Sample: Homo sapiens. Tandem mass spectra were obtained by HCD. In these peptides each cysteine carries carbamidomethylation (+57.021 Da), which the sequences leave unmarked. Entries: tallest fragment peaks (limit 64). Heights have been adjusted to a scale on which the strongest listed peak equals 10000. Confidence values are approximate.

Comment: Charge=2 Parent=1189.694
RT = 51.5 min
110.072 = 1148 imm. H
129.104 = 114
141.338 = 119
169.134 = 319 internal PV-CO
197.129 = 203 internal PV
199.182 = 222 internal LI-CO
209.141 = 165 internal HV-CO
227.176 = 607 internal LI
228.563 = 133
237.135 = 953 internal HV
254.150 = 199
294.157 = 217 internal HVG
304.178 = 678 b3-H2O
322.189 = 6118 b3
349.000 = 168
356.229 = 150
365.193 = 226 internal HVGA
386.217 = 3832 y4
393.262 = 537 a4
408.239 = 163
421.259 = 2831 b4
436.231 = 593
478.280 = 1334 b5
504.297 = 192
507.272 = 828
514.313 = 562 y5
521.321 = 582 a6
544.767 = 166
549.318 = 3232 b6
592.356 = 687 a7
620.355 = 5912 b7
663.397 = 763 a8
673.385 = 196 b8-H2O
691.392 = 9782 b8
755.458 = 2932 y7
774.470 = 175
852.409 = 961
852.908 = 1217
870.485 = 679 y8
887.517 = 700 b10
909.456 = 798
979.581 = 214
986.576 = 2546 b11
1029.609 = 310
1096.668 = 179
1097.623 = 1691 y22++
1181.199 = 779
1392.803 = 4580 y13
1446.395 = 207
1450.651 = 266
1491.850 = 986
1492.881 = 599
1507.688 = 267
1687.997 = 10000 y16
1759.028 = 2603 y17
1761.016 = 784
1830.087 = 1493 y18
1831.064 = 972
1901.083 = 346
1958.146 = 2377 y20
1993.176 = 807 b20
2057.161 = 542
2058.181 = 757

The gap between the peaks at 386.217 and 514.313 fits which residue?
The residue mass of lysine (K) is 128.095, which matches the gap of 128.096.

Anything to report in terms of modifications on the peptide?
None.

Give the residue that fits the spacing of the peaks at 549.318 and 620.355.
The residue mass of alanine (A) is 71.037, which matches the gap of 71.037.

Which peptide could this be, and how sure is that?
  AIHVGAAAPVVPQALIDQLKPGGR, probability 0.99

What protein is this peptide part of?
Protein-L-isoaspartate(D-aspartate) O-methyltransferase (PCMT1, P22061), residues 155 to 178.